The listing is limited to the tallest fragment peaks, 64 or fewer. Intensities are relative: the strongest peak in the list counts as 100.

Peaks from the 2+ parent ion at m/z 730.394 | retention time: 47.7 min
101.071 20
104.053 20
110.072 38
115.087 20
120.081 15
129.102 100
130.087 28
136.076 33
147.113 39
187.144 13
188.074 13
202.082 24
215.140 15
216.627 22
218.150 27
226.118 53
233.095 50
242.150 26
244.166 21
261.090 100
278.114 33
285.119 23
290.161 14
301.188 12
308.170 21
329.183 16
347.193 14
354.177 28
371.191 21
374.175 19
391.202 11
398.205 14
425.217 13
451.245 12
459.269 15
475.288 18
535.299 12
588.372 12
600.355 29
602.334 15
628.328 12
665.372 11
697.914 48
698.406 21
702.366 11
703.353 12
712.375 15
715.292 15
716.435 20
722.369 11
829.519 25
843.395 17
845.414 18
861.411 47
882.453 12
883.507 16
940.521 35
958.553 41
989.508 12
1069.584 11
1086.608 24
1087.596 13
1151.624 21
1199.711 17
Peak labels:
261.090: b2+
129.102: y1-H2O+
233.095: a2+
958.553: y8+
147.113: y1+
600.355: y10++
130.087: y1-NH3+
218.150: y2+
829.519: y7+
1086.608: y9+
371.191: internal ELQ
101.071: immonium Q
716.435: y6+
104.053: immonium M
374.175: b3+
475.288: y4+
1199.711: y10+
329.183: y3-H2O+
347.193: y3+
588.372: y5+
535.299: y9-NH3++
1069.584: y9-NH3+
Matches:
#1 MELQEIQLKEAK [tentative]
#2 MEIQEIQLKEAK [tentative]
Precursor neutral mass: 1458.773 Da

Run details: Biological source: Mus musculus. The sample: strain: NRAS-mutated mouse melanoma cells; material: cultured melanoma cells; medium: HAM F-12 with 10% fetal bovine serum; extract: anti-ARAF immunoprecipitation, on-bead tryptic digest. Proteins were cut into peptides with trypsin. Which instrument and fragmentation? Q Exactive HF-X and HCD.